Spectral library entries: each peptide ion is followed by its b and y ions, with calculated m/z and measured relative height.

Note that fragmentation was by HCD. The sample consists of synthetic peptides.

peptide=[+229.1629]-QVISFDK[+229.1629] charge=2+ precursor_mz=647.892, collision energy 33
358.229 82 b1
376.276 100 y1
457.297 58 b2
491.303 12 y2
570.381 35 b3
638.371 13 y3
657.413 13 b4
725.403 33 y4
804.482 3 b5
838.487 22 y5
919.509 23 b6
937.556 22 y6

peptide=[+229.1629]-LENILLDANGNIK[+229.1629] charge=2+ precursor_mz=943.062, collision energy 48
343.254 49 b1
376.276 39 y1
472.297 69 b2
489.360 11 y2
586.340 100 b3
603.403 4 y3
660.424 6 y4
699.424 36 b4
774.467 3 y5
812.508 14 b5
845.504 3 y6
925.592 2 b6
960.531 2 y7
1040.619 7 b7

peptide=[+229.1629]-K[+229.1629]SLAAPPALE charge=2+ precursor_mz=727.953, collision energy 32
148.060 4 y1
261.145 10 y2
429.234 14 y4
465.313 100 b5++
513.839 62 b6++
526.287 97 y5
562.366 7 b7++
587.428 7 b1
597.884 72 b8++
654.426 17 b9++
674.460 5 b2
787.544 11 b3
858.581 46 b4
929.618 78 b5
1194.761 4 b8

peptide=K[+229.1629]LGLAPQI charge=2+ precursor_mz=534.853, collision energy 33
260.160 7 y2
321.231 1 b4++
356.750 2 b5++
357.213 72 y3
405.276 3 b6++
428.250 4 y4
471.349 4 b2
528.371 9 b3
641.455 28 b4
712.492 100 b5
937.603 1 b7

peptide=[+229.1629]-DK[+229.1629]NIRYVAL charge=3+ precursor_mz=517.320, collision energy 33
132.102 98 y1
203.139 100 y2
302.207 5 y3
345.197 64 b1
351.731 31 b2++
408.753 100 b3++
465.295 67 b4++
543.345 29 b5++
603.382 83 y8++
621.372 10 y5
624.877 7 b6++
674.411 29 b7++
709.930 31 b8++
734.456 7 y6
848.499 10 y7

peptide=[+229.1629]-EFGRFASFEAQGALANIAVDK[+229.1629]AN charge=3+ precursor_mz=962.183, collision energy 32
359.213 9 b1
360.206 3 b4++
433.740 1 b5++
469.258 2 b6++
506.281 3 b2
512.774 2 b7++
561.356 42 y3
572.830 1 y9++
586.309 3 b8++
650.830 31 b9++
676.383 33 y4
686.348 15 b10++
750.378 36 b11++
757.430 1 y13++
775.451 35 y5
778.888 44 b12++
814.407 100 b13++
846.488 78 y6
857.470 7 y15++
870.949 83 b14++
906.468 63 b15++
937.509 2 b6
959.572 17 y7
963.489 75 b16++
1020.031 36 b17++
1055.550 17 b18++
1073.615 25 y8
1105.084 6 b19++
1144.652 21 y9
1162.597 9 b20++
1171.610 1 b8
1257.736 7 y10
1263.669 2 y22++
1300.652 3 b9
1371.689 3 b10
1385.795 4 y12
1499.748 2 b11
1627.807 1 b13

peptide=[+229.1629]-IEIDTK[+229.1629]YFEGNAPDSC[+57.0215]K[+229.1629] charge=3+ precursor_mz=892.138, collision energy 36
343.254 33 b1
376.276 29 y1
418.213 10 y5++
453.731 2 y6++
472.297 41 b2
536.306 15 y2
579.860 23 b6++
585.381 12 b3
623.338 87 y3
661.392 27 b7++
700.408 67 b4
734.926 26 b8++
738.365 12 y4
799.448 38 b9++
801.456 8 b5
827.958 16 b10++
835.418 100 y5
884.980 64 b11++
906.455 39 y6
920.498 38 b12++
937.480 5 y12++
969.025 1 b13++
988.003 39 y13++
1020.498 11 y7
1026.538 26 b14++
1045.517 11 y14++
1070.054 2 b15++
1077.520 38 y8
1102.059 9 y15++
1150.069 2 b16++
1158.714 4 b6
1166.580 20 y16++
1206.562 16 y9
1321.777 4 b7
1353.631 13 y10
1468.845 2 b8
1516.694 8 y11
1597.888 4 b9
1654.909 2 b10
1768.952 3 b11
1839.989 2 b12

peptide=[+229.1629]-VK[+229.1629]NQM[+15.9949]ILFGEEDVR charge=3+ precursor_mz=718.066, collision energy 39
175.119 21 y1
274.187 100 y2
329.239 5 b1
343.752 3 b2++
389.214 4 y3
400.773 5 b3++
464.803 24 b4++
518.257 3 y4
538.320 14 b5++
594.862 7 b6++
647.299 1 y5
651.404 4 b7++
704.321 6 y6
800.539 2 b3
851.389 8 y7
928.598 2 b4
964.473 7 y8
1077.557 2 y9

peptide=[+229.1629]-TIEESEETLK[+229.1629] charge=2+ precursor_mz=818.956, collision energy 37
331.218 100 b1
376.276 97 y1
444.302 45 b2
489.360 38 y2
573.345 60 b3
590.407 42 y3
702.387 49 b4
719.450 29 y4
789.419 28 b5
848.493 12 y5
918.462 34 b6
935.525 29 y6
1047.504 46 b7
1064.567 18 y7
1148.552 29 b8
1193.610 20 y8
1261.636 9 b9
1306.694 12 y9

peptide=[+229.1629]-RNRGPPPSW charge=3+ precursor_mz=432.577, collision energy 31
205.097 52 y1
250.661 4 b2++
292.129 7 y2
328.711 15 b3++
357.222 19 b4++
389.182 11 y3
405.748 11 b5++
454.275 44 b6++
486.235 22 y4
500.314 4 b2
502.801 26 b7++
546.317 100 b8++
583.287 11 y5
713.437 4 b4

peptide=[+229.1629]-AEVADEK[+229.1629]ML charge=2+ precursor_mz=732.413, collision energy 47
301.207 52 b1
430.250 100 b2
529.318 27 b3
600.355 14 b4
601.345 5 b7++
620.400 9 y3
715.382 38 b5
749.443 8 y4
844.425 8 b6
864.470 3 y5
935.507 4 y6
1034.575 2 y7

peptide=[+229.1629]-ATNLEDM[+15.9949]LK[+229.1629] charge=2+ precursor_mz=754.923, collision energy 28
301.207 56 b1
376.276 71 y1
402.255 30 b2
489.360 15 y2
516.298 33 b3
629.382 26 b4
636.395 66 y3
751.422 20 y4
758.425 44 b5
873.452 100 b6
880.465 11 y5
993.549 5 y6
1020.487 4 b7
1107.592 8 y7
1133.571 11 b8
1208.639 12 y8

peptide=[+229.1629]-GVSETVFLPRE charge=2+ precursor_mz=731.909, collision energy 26
287.192 12 b1
386.260 31 b2
401.214 26 y3
514.298 11 y4
602.335 36 b4
658.382 56 b10++
661.367 13 y5
703.382 30 b5
760.435 16 y6
802.451 70 b6
861.483 46 y7
949.519 65 b7
1062.603 100 b8
1077.557 43 y9
1176.626 16 y10